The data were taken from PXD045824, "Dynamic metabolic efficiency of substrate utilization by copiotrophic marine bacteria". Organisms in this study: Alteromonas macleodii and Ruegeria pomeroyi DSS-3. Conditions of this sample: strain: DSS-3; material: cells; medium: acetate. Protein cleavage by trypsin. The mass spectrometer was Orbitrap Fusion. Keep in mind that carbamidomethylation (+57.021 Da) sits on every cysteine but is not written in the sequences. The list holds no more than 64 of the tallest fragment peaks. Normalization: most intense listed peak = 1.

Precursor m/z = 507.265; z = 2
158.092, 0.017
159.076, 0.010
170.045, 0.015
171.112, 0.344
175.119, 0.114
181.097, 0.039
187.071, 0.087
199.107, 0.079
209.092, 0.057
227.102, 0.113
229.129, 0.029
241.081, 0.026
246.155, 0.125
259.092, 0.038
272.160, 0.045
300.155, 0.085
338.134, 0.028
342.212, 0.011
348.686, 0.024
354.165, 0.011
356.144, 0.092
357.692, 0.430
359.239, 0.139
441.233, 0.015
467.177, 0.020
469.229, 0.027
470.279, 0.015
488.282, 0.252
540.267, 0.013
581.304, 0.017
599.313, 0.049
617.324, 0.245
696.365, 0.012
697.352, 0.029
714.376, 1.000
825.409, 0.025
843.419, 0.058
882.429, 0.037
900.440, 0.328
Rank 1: LGEPEEIAR
Confidence: high, 99%
Mods: none
Molecular formula: C43H72N12O16
Theoretical neutral mass: 1012.5189 Da
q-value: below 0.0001
Source protein: Acetoacetyl-CoA reductase (phbB, Q5LXA9)
Location: 205-213
Residues whose order the peaks leave open: none
Fragment matches: 158.092 is y1-NH3, 159.076 is int. GE-CO, 171.112 is b2, 175.119 is y1, 187.071 is int. GE, 199.107 is int. EP-CO, 209.092 is int. EP-H2O, 227.102 is int. EP, 229.129 is y2-NH3, 241.081 is int. EE-H2O, 246.155 is y2, 259.092 is int. EE, 272.160 is a3, 300.155 is b3, 338.134 is int. EPE-H2O, 342.212 is y3-NH3, 348.686 is y6-H2O^2+, 356.144 is int. EPE, 357.692 is y6^2+, 359.239 is y3, 469.229 is int. PEEI, 488.282 is y4, 540.267 is int. PEEIA, 599.313 is y5-H2O, 617.324 is y5, 696.365 is y6-H2O, 697.352 is y6-NH3, 714.376 is y6, 825.409 is y7-H2O, 843.419 is y7, 882.429 is y8-H2O, 900.440 is y8